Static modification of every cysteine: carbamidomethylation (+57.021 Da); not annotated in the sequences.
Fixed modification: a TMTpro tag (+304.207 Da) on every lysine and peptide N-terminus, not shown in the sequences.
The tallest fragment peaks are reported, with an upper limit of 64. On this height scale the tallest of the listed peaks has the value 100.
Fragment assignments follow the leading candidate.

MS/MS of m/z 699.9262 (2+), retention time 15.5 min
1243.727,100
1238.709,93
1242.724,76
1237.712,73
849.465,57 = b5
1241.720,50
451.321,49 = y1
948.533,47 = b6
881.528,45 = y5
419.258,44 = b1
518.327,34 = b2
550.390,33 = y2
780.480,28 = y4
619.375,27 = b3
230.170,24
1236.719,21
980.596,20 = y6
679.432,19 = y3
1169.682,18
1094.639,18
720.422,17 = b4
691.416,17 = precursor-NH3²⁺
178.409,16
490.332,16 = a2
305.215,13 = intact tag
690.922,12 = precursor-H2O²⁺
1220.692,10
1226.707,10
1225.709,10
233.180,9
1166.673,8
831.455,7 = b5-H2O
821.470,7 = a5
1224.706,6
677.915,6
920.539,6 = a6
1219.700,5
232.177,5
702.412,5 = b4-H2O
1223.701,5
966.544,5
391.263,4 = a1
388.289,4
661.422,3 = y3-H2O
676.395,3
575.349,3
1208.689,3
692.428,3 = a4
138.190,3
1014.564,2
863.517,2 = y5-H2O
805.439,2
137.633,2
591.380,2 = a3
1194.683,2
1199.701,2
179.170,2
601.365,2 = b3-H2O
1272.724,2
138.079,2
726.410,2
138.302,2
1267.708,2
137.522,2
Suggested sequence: NVTTEVK - near certain
Modified residues: only the fixed ones; Mass error: +0.2 ppm; Intensity explained: 46%; Bonds covered: 6 of 6; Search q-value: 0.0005; Termini: one end was not made by the enzyme

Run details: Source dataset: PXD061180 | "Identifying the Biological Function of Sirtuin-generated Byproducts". Species sampled: Homo sapiens. Recorded for this sample: strain: HCT116; material: cell lysate; extract: soluble fraction after 48-58 °C heat gradient; multiplexed treatments: water control, O-acetyl-ADP-ribose, ADP-ribose, nicotinamide, NAD, AMP (1 mM each). Digestion was done with trypsin. Peptides were fragmented with HCD and the spectra were recorded on Orbitrap Fusion Lumos.